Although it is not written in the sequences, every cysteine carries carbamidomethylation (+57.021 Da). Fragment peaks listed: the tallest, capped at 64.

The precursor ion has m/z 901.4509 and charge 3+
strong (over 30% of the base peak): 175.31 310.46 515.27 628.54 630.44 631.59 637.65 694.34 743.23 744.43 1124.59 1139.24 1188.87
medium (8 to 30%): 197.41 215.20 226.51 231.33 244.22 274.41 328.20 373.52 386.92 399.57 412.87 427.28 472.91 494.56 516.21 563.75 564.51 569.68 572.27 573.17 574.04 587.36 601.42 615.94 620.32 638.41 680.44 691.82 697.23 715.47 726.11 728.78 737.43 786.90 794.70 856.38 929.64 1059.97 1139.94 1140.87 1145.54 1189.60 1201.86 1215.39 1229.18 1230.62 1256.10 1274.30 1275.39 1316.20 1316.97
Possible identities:
- LEDKDDLDVTELSN[+0.9840]EELLDQLVR 40%
Neutral mass: 2701.331 Da
Ions assigned: y(1) = 175.31, a(2) = 215.20, y(2) = 274.41, b(8)^2+ = 472.91, y(4) = 515.27, y(4) isotope = 516.21, b(5) = 601.42, b(11)-H2O^2+ = 628.54, y(5) = 630.44, y(5) isotope = 631.59, b(11)^2+ = 637.65, y(12)^2+ = 715.47, b(13)^2+ = 737.43, y(6) = 743.23, y(6) isotope = 744.43, y(7) = 856.38, b(21)^2+ = 1215.39, y(21)^2+ = 1230.62

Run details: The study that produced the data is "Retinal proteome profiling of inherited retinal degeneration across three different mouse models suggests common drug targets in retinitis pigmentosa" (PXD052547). The analysed material came from Mus musculus. The sample: material: retina; genotype: RhoP23H/WT heterozygous; health: retinitis pigmentosa model (autosomal dominant). Protease for the digest: trypsin. Setup: Orbitrap Fusion Lumos, HCD. Fragment m/z values are accurate only to about 0.5.